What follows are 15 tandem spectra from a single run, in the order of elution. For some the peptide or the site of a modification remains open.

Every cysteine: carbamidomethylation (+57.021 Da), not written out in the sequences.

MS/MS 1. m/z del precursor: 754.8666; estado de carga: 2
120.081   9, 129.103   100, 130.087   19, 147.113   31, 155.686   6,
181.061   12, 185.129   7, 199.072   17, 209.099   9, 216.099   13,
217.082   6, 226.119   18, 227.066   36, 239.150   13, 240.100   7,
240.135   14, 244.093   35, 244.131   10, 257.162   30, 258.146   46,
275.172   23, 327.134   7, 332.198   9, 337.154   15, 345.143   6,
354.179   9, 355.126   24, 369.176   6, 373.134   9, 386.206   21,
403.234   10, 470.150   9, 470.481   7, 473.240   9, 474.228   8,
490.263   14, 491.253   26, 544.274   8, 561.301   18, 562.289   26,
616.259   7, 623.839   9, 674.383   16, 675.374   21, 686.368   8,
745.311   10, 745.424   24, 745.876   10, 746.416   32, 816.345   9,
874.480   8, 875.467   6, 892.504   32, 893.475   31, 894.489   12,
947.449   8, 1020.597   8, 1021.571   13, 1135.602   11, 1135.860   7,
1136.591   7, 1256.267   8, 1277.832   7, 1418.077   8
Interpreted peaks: F immonium 120.081 | y1-18 129.103 | y1-17 130.087 | y1 147.113 | internal AL 185.129 | internal SQ 216.099 | a2 217.082 | b2-18 227.066 | internal DQ 244.093 | internal DK 244.131 | y2-18 257.162 | y2-17 258.146 | y2 275.172 | internal FAL 332.198 | a3 345.143 | b3-18 355.126 | b3 373.134 | y3-17 386.206 | y3 403.234 | b4-18 470.150 | y4-17 473.240 | b8(2+) 474.228 | y4 490.263 | y5-17 544.274 | y5 561.301 | b5 616.259 | y6 674.383 | b6-18 745.311 | y7 745.424 | b7-18 816.345 | y8-18 874.480 | y8-17 875.467 | y8 892.504 | b8 947.449 | y9 1020.597 | y10 1135.602
Peptide call: EDQDKFALASQQK isolated at M+1, probability 0.60 / EDQDKFALASQ(+0.98)QK, probability 0.20
The 1 Da shift has two readings: isotope or deamidation.

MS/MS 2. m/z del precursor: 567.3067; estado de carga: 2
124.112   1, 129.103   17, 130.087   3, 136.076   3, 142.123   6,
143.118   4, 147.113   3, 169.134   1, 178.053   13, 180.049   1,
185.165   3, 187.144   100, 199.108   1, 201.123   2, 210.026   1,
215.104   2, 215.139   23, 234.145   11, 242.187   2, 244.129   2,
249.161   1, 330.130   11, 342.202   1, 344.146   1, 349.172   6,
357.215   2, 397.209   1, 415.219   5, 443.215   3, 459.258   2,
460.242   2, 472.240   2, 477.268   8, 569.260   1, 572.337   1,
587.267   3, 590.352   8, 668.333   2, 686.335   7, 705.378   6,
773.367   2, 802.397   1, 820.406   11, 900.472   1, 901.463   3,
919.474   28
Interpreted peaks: y1-18 129.103 | y1-17 130.087 | y1 147.113 | a2 187.144 | internal VD 215.104 | b2 215.139 | y2 234.145 | internal IK 242.187 | internal KN(+0.98) 244.129 | internal VDD 330.130 | internal DDI 344.146 | y3 349.172 | internal DIK 357.215 | internal IVDD 443.215 | y4-18 459.258 | y8(2+) 460.242 | internal DDIK 472.240 | y4 477.268 | y5-18 572.337 | y5 590.352 | y6 705.378 | y7-18 802.397 | y7 820.406 | b8 900.472 | y8-18 901.463 | y8 919.474
Peptide call: TIVDDIKN(+0.98)SK, probability 0.99

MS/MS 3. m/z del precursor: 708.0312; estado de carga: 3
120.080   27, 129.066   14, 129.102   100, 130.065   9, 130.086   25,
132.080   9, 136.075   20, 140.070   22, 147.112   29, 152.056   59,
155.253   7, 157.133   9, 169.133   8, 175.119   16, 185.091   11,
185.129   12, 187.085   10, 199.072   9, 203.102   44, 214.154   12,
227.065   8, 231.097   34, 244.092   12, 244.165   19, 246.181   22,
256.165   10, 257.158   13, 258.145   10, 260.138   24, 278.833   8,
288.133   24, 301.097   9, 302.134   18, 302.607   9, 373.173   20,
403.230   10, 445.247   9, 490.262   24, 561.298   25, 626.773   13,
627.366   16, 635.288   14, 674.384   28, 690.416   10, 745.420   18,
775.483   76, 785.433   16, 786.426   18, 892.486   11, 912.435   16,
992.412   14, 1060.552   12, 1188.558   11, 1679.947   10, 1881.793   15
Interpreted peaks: F immonium 120.080 | y1-18 129.102 | y1-17 130.086 | y1 147.112 | y2-17 258.145 | y3 403.230 | y4 490.262 | y5 561.298 | y6 674.384 | y7 745.420 | y8 892.486
Peptide call: WGITREDQDKFALASQQK isolated at M+1, probability 0.90

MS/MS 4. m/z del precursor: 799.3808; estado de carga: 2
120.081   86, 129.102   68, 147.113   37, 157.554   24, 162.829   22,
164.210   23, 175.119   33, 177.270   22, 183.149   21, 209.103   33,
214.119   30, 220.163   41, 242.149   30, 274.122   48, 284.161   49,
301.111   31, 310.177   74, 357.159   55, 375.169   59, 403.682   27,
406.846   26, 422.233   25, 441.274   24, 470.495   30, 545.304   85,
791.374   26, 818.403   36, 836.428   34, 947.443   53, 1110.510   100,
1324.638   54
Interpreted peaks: y1 175.119 | internal IQ 242.149 | b2 274.122 | b3-18 357.159 | b3 375.169 | y4 545.304 | y7 818.403 | y8 947.443 | y9 1110.510 | y11 1324.638
Peptide call: ICTIYEGTN(+0.98)EIQR, probability 0.98

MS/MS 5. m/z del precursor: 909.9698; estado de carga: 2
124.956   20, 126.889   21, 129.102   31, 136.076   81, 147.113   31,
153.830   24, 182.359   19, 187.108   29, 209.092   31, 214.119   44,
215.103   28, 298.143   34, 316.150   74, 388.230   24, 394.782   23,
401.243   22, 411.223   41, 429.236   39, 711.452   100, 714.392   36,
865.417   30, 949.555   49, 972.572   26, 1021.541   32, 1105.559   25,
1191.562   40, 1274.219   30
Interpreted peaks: y1-18 129.102 | y1 147.113 | a2 187.108 | b2 215.103 | b3-18 298.143 | b3 316.150 | a4 401.243 | b4-18 411.223 | b4 429.236 | y10 1191.562
Peptide call: VDTIVVSTQHDEFVTK isolated at M+1, probability 0.90

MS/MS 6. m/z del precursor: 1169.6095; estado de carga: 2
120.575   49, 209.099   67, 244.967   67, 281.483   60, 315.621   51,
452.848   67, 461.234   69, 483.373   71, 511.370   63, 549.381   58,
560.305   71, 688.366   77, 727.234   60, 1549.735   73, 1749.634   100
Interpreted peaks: y4 461.234 | b5 511.370 | y5 560.305 | y6 688.366
Peptide call: KLGIVYNTSETNSQIQVENAK isolated at M+2, probability 0.50

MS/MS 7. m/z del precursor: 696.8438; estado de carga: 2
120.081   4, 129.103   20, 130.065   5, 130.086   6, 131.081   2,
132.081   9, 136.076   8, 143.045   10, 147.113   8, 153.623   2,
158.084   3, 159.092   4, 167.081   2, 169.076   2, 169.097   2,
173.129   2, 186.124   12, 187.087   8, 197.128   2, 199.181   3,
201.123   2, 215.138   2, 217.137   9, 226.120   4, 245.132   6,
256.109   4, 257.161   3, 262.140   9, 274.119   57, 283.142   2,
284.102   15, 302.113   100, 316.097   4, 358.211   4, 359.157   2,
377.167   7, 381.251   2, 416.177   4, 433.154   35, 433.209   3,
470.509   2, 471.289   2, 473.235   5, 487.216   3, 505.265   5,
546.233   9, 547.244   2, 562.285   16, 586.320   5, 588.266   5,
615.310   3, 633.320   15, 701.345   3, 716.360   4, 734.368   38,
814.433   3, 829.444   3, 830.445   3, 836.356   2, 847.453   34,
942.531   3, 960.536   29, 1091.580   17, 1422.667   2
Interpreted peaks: y1-18 129.103 | y1-17 130.086 | y1 147.113 | W immonium 159.092 | internal GK 186.124 | internal IT-18 197.128 | internal IT 215.138 | internal ML-28 217.137 | internal ML 245.132 | internal AGK 257.161 | y2 262.140 | a2 274.119 | b2-18 284.102 | b2 302.113 | internal TAGK 358.211 | y3-18 359.157 | y3 377.167 | internal GKDD 416.177 | b3 433.154 | y4 505.265 | b4 546.233 | y5 562.285 | y6-18 615.310 | y6 633.320 | y7-18 716.360 | y7 734.368 | y8-18 829.444 | y8-18 M+1 830.445 | y8 847.453 | y9-18 942.531 | y9 960.536 | y10 1091.580
Peptide call: DWMLITAGKDDK, probability 0.75

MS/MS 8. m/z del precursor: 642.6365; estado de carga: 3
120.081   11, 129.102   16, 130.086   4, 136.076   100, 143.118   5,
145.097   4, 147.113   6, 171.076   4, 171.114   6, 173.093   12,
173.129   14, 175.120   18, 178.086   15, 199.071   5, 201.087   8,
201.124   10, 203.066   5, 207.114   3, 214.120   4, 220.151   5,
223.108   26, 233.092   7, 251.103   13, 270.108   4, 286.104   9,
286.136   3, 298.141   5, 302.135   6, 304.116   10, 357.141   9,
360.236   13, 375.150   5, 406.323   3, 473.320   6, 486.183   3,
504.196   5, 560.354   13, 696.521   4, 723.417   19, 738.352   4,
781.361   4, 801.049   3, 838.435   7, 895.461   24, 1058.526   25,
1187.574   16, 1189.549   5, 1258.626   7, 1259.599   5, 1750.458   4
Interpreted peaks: Y immonium 136.076 | internal IG-28 143.118 | internal TA-28 145.097 | internal IG 171.114 | internal TA 173.093 | internal SI-28 173.129 | y1 175.120 | internal AE 201.087 | internal SI 201.124 | internal SD 203.066 | a2 223.108 | b2-18 233.092 | b2 251.103 | internal SDT-18 286.104 | internal TAE 302.135 | internal SDT 304.116 | y3 360.236 | internal SDTA 375.150 | y4 473.320 | y5 560.354 | y6 723.417 | y14(2+) 781.361 | y7 838.435 | y8 895.461 | y9 1058.526 | y10 1187.574
Peptide call: YSISDTAEYGDYSIGKR isolated at M+1, probability 0.99

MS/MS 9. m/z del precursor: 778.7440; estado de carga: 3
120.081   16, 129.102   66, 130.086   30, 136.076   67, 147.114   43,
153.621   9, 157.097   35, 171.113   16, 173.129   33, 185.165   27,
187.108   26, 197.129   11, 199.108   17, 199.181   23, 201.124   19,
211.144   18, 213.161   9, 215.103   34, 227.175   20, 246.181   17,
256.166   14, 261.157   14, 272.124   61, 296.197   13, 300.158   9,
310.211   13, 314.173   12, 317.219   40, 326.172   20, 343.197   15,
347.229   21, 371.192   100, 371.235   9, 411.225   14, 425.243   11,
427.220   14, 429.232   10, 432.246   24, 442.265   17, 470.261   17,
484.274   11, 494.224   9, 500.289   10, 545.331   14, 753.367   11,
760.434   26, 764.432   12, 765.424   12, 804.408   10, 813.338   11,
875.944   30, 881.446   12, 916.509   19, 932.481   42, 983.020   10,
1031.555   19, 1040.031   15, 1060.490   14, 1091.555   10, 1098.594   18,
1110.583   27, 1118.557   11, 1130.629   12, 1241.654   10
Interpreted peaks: a2 129.102 | y1-17 130.086 | y1 147.114 | b2 157.097 | y2 246.181 | b3 256.166 | internal GVD 272.124 | internal LDA 300.158 | internal VDV 314.173 | y3 317.219 | a4 343.197 | b4 371.192 | internal DVIT 429.232 | y4 432.246 | a5 442.265 | b5 470.261 | y5 545.331 | y17(2+) 875.944 | y9 916.509 | y18(2+) 932.481 | y11 1110.583
Peptide call: VGVDVITVDTSHGHSQGVLDAVK isolated at M+1, probability 0.99

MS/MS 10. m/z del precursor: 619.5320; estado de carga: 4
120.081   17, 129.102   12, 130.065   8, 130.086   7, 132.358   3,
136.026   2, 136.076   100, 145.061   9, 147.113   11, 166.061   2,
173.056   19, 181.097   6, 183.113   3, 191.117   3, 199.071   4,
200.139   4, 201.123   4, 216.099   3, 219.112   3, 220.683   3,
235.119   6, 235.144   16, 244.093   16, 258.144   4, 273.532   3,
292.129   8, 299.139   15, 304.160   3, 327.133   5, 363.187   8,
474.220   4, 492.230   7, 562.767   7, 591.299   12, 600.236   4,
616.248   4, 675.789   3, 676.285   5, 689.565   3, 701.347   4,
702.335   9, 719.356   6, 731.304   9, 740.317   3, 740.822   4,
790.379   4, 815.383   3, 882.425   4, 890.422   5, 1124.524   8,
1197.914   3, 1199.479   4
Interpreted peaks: F immonium 120.081 | y1-18 129.102 | y1-17 130.086 | Y immonium 136.076 | internal SG 145.061 | y1 147.113 | a2 235.144 | y2-18 258.144 | internal YQ 292.129 | y3 363.187 | y4-18 474.220 | y4 492.230 | y5 591.299 | b11(2+) 616.248 | y6-18 701.347 | y6-17 702.335 | y6 719.356 | b13-18(2+) 731.304 | y7 882.425
Peptide call: YVSGHFGHCEGFTIYQVESEK isolated at M+1, probability 0.90

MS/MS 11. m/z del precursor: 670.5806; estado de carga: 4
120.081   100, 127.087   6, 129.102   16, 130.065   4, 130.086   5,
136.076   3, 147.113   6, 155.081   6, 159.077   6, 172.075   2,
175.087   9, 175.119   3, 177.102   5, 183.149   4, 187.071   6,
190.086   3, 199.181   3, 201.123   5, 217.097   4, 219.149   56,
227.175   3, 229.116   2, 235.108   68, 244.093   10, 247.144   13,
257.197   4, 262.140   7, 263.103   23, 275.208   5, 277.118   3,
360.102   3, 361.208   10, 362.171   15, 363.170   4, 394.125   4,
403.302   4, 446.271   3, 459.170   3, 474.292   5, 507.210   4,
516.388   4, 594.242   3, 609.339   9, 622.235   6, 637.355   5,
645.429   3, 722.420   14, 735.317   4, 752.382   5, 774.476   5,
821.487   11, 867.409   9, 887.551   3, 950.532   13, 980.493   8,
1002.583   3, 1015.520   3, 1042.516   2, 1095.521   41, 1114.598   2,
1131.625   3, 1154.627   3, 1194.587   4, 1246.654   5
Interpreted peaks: F immonium 120.081 | internal GP-28 127.087 | y1-18 129.102 | y1-17 130.086 | y1 147.113 | internal GP 155.081 | internal FV-28 219.149 | a2 235.108 | internal FV 247.144 | y2-18 257.197 | b2 263.103 | y2 275.208 | internal EF 277.118 | internal DED 360.102 | b3 362.171 | y3 403.302 | y4 516.388 | y5 645.429 | y6 774.476 | y7 887.551 | y8 1002.583 | y9-17 1114.598 | y9 1131.625 | y10 1246.654
Peptide call: DFVGPLGMHSEFLDEDLEELKKK isolated at M+3, probability 0.90

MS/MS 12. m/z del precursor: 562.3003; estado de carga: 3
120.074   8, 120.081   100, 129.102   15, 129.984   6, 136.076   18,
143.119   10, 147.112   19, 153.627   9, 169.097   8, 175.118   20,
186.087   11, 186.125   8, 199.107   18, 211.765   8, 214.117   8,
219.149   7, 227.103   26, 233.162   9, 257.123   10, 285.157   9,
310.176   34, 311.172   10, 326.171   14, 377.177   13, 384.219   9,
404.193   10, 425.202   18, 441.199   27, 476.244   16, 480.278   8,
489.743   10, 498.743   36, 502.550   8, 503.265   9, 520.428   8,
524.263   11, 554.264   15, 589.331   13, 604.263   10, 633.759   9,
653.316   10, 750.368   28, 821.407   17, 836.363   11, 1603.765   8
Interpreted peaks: F immonium 120.081 | y1-18 129.102 | Y immonium 136.076 | y1 147.112 | internal AP 169.097 | internal NA 186.087 | a2 186.125 | internal PE-28 199.107 | b2 214.117 | internal PE 227.103 | internal NAA 257.123 | b3 285.157 | y2 310.176 | internal PEV 326.171 | internal NAAF 404.193 | y3 425.202 | internal PEVD 441.199 | b5 503.265 | y4 524.263 | internal PEVDY 604.263 | y5 653.316 | y6 750.368 | y7 821.407
Peptide call: VNAAFIFVAPEVDYK isolated at M+2, probability 0.99

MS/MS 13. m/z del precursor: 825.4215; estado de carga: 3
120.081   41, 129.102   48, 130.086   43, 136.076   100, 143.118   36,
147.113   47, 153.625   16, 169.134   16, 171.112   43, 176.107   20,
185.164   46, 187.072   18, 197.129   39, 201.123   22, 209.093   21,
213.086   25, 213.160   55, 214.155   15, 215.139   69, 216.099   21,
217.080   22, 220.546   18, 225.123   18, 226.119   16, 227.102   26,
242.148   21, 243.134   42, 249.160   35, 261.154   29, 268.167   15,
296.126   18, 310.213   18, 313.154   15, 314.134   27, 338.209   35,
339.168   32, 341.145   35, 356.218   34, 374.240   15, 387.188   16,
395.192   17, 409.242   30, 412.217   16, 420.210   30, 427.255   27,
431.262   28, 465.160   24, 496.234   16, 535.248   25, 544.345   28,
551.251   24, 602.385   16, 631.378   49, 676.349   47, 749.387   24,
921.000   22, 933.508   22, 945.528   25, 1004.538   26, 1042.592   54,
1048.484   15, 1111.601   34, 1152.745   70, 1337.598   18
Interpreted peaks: F immonium 120.081 | y1-18 129.102 | y1-17 130.086 | y1 147.113 | a2 215.139 | b2-18 225.123 | b2 243.134 | y2 261.154 | b3-18 338.209 | internal PEN 341.145 | b3 356.218 | y3 374.240 | internal AVTD 387.188 | b4-18 409.242 | internal PTNV 412.217 | b4 427.255 | y4 431.262 | internal DSFD 465.160 | y5 544.345 | y6 631.378 | y14(2+) 749.387 | y9 945.528 | y10 1042.592
Peptide call: EIIAVTDSFDPENPTNVSLGLNK isolated at M+1, probability 0.99

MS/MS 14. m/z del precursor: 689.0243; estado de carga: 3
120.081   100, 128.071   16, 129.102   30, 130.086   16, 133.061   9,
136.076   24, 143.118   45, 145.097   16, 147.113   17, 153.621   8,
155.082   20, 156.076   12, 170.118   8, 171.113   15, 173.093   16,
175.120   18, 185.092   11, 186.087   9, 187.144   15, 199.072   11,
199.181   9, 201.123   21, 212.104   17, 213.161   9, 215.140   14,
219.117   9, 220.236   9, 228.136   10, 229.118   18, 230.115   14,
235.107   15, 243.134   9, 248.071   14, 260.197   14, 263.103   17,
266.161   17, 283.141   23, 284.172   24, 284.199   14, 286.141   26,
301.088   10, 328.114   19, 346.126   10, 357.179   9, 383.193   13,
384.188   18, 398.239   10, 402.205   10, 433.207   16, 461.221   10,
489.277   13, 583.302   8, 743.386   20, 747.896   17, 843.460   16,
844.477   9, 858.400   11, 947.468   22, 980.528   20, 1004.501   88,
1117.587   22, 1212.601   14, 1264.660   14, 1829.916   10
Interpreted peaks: F immonium 120.081 | y1-18 129.102 | y1-17 130.086 | a2 145.097 | y1 147.113 | b2-18 155.082 | b2 173.093 | internal IGG 228.136 | y2-18 266.161 | b3-18 283.141 | y2 284.172 | internal LGI 284.199 | internal GID 286.141 | b4-18 384.188 | b4 402.205 | internal GIDF 433.207 | y6 743.386 | b9 947.468 | y9 1004.501 | b11 1117.587 | y11 1264.660
Peptide call: ATQTLGIDFIGGFSCLVHK isolated at M+1, probability 0.99

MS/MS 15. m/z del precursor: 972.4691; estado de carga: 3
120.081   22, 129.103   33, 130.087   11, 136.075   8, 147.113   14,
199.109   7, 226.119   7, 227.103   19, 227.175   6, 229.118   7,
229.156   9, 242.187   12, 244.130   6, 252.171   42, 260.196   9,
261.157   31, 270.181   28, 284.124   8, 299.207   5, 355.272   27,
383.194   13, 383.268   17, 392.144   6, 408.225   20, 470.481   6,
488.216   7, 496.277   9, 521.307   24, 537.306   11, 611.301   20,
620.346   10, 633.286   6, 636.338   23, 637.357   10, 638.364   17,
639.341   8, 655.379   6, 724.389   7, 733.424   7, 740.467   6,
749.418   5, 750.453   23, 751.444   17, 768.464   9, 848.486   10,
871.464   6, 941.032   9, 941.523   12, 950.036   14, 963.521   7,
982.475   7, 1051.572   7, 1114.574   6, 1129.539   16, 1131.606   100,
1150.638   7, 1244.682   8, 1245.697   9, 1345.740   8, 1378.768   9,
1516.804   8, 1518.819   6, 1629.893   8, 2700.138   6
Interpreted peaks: F immonium 120.081 | y1-18 129.103 | y1-17 130.087 | Y immonium 136.075 | y1 147.113 | y2-18 242.187 | y2 260.196 | b6 633.286 | y5 639.341 | y8 982.475 | y9 1129.539
Peptide call: EAVDFALNSPEPELSSVFEDVYTDIK isolated at M+1, probability 0.55

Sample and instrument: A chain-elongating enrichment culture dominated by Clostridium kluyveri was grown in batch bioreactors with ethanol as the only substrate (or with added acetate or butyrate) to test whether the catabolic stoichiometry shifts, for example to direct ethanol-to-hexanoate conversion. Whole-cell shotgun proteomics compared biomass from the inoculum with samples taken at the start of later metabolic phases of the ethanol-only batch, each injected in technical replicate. Recorded for this sample: organism: Clostridium kluyveri-dominated enrichment culture; material: cell pellet; medium: mineral medium. Digestion was done with trypsin. Measured on Q Exactive (HCD).